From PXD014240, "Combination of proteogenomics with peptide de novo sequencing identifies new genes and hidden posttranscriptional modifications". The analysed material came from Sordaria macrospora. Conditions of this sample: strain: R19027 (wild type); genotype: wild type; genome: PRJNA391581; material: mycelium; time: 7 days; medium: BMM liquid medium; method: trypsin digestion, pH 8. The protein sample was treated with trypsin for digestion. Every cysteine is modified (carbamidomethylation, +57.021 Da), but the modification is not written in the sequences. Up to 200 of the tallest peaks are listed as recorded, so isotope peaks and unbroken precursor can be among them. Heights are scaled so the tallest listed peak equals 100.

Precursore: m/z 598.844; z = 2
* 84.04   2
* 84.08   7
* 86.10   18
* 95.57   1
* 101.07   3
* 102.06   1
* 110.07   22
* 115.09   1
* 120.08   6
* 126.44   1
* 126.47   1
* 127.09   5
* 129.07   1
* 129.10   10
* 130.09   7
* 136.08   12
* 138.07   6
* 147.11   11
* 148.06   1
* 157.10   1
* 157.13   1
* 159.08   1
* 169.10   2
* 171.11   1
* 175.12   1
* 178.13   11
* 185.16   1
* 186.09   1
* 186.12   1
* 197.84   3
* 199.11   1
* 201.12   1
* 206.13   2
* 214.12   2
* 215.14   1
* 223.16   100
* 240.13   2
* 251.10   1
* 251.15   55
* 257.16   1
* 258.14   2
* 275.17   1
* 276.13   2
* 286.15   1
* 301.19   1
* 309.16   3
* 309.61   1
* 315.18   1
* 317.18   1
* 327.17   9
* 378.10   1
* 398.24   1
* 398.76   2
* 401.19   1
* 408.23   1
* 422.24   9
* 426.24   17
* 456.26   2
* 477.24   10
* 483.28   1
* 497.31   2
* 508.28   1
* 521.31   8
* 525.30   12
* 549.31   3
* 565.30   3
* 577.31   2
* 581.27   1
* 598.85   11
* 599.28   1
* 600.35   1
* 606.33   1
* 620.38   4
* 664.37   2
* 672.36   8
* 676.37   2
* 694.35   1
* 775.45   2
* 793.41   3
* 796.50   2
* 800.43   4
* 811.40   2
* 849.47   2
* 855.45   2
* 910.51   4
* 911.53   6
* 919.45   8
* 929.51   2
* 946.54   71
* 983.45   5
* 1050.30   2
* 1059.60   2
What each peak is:
imm Q-NH3	84.04
imm K-NH3	84.08
imm L/I	86.10
imm Q	101.07
imm H	110.07
imm F	120.08
y1-H2O	129.10
y1-NH3	130.09
y1	147.11
int(PT-CO)	171.11
int(PT)	199.11
a2	223.16
b2	251.15
y2-H2O	257.16
y2-NH3	258.14
y2	275.17
int(FQ)	276.13
int(PTQ-H2O)	309.16
int(PTQ)	327.17
y3	422.24
int(PTQV)	426.24
y4	521.31
int(PTQVV)	525.30
a5	549.31
b5	577.31
p++	598.85
y5	620.38
b6	676.37
b7	775.45
y7	849.47
y8-NH3	929.51
y8	946.54
Top hit: HIPTQVVFQK - high
PTMs: none | Elemental formula: C56H89N15O14 | Calculated monoisotopic mass: 1195.6713 Da | Matched intensity: 74% | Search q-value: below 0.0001 | Source protein: Phosphatidylinositol transfer protein SFH5 (SMACR_03640, A0A8S8ZAY3) | Position in protein: 117-126 | Neutral mass: 1195.673 Da